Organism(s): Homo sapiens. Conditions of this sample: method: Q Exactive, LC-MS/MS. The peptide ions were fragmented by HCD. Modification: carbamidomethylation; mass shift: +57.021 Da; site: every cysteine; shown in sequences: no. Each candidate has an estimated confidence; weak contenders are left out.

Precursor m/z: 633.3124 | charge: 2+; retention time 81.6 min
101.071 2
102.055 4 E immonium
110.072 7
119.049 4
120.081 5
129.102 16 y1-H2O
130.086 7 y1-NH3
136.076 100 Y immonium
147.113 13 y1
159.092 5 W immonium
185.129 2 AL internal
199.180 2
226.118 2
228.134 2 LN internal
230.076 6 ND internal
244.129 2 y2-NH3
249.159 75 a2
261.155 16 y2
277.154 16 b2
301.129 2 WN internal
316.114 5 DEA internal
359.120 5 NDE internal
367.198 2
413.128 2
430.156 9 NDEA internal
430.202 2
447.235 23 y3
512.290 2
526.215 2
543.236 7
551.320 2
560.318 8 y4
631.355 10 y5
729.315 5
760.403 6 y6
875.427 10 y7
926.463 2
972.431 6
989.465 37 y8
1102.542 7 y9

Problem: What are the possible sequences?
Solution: YLNDEALWNK
Confidence: 99%

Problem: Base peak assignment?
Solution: The peak at m/z 136.076 is assigned to Y immonium, which represents the immonium ion of tyrosine.